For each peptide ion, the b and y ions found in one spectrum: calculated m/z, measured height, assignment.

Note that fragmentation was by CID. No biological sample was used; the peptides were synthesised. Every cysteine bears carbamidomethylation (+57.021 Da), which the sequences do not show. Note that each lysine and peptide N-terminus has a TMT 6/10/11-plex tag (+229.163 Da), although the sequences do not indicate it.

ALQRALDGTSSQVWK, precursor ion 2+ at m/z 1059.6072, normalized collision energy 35
376.276,10 y1+
499.303,1 b7++
562.355,11 y2+
661.423,2 y3+
675.367,2 y10++
698.451,3 b4+
729.399,2 b12++
778.933,4 b13++
789.482,2 y4+
871.973,4 b14++
876.514,3 y5+
882.572,3 b6+
909.507,2 y14++
963.546,3 y6+
997.599,100 b7+
1121.615,87 y8+
1236.642,3 y9+
1242.700,1 b10+
1420.763,3 y11+
1457.791,2 b12+
1556.859,6 b13+
1742.939,6 b14+

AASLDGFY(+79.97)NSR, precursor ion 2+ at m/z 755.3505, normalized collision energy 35
301.207,6 b1+
372.244,7 b2+
376.194,2 y3+
459.276,8 b3+
572.361,6 b4+
619.224,2 y4+
687.387,100 b5+
744.409,3 b6+
823.313,97 y6+
891.477,7 b7+
938.340,8 y7+
1051.424,4 y8+
1134.507,4 b8+
1138.456,6 y9+
1209.494,6 y10+
1248.550,3 b9+
1335.582,3 b10+

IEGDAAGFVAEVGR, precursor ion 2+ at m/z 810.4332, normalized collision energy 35
331.209,14 y3+
343.254,14 b1+
460.251,2 y4+
472.297,23 b2+
529.318,5 b3+
531.289,6 y5+
546.278,3 y11++
630.357,5 y6+
644.345,86 b4+
715.382,15 b5+
777.425,6 y7+
786.419,12 b6+
834.447,15 y8+
843.441,26 b7+
905.484,14 y9+
976.521,100 y10+
990.509,28 b8+
1089.578,15 b9+
1091.548,7 y11+
1148.569,36 y12+
1160.615,9 b10+
1277.612,35 y13+
1289.657,20 b11+
1388.726,3 b12+
1445.747,6 b13+

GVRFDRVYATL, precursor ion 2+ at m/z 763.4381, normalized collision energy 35
287.192,3 b1+
386.260,5 b2+
402.732,19 b5++
480.782,6 b6++
492.761,2 y8++
530.317,8 b7++
542.361,8 b3+
570.812,2 y9++
611.848,8 b8++
620.346,3 y10++
647.367,24 b9++
689.430,47 b4+
697.891,87 b10++
722.420,92 y6+
804.457,100 b5+
837.446,3 y7+
960.558,2 b6+
984.515,10 y8+

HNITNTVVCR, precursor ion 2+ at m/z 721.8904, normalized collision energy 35
317.671,2 y5++
335.150,7 y2+
367.229,38 b1+
374.692,2 y6++
405.227,5 b5++
425.216,2 y7++
434.218,14 y3+
455.751,15 b6++
481.272,40 b2+
505.285,4 b7++
533.286,8 y4+
554.819,5 b8++
594.356,40 b3+
634.334,16 y5+
695.404,17 b4+
748.377,13 y6+
809.447,14 b5+
849.425,60 y7+
910.494,10 b6+
962.509,40 y8+
1009.563,31 b7+
1076.552,100 y9+
1108.631,37 b8+
1268.662,17 b9+